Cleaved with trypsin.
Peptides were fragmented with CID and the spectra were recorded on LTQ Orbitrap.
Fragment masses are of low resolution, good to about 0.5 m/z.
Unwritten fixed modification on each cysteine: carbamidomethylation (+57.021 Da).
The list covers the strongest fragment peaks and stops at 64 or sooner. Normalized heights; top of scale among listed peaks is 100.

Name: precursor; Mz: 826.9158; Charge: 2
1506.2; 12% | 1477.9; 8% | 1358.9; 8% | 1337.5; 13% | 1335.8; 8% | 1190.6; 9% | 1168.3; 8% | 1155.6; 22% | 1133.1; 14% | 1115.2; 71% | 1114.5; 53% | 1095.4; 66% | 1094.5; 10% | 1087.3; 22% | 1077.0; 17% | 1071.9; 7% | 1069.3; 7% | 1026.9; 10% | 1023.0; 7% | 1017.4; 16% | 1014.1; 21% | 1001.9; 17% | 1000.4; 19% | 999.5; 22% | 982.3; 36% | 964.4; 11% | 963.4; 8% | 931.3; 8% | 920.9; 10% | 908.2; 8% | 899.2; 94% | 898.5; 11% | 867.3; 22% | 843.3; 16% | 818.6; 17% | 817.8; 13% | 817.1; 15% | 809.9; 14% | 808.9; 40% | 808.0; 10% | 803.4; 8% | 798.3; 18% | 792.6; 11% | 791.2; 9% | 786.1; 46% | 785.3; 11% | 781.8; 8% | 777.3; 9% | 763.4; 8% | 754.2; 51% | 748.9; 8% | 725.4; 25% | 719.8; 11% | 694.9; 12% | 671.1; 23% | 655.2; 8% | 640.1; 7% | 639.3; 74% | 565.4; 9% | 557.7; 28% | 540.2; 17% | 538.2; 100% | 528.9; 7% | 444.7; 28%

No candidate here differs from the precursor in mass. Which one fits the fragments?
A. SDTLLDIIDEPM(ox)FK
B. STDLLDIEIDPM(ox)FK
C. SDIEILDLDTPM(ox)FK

It's C: SDIEILDLDTPM(ox)FK.

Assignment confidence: firm
Marked peaks: y4 = 538.2; y5 = 639.3; b6 = 671.1; y6 = 754.2; b7 = 786.1; precursor-18^2+ = 817.8; y7 = 867.3; b8 = 899.2; y8 = 982.3; b9 = 1014.1; y9 = 1095.4; b10 = 1115.2; y11 = 1337.5